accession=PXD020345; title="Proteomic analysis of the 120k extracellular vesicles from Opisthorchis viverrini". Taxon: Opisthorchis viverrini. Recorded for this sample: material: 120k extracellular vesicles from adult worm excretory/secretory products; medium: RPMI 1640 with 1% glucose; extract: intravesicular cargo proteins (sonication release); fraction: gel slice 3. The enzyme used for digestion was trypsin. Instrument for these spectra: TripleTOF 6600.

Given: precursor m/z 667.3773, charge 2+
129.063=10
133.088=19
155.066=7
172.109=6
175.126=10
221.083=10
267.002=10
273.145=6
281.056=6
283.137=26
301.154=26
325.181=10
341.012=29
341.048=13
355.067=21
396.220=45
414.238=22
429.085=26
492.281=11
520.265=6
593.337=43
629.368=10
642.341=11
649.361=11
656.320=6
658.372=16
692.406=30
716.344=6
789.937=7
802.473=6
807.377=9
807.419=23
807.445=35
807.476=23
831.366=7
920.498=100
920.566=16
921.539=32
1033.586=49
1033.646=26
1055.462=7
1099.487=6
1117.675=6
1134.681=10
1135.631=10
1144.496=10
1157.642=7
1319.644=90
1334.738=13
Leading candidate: GAATILDVTFVAR
Conf.: 99%
PTMs: none; Formula: C60H100N16O18; Precursor error: -0.1 ppm; Explained intensity: 48%; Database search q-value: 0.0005; Protein: DUF4139 domain-containing protein (T265_14322, A0A074ZNH4); Protein's organism: Opisthorchis viverrini; Neutral mass: 1332.740 Da
Annotation: 920.498 y8 | 1033.586 y9 | 396.220 b5-H2O | 593.337 y5 | 807.445 y7 | 692.406 y6 | 283.137 b4-H2O | 301.154 b4 | 414.238 b5 | 658.372 parent-H2O^2 | 642.341 b7 | 492.281 y4 | 129.063 b2 | 175.126 y1 | 1134.681 y10 | 172.109 a3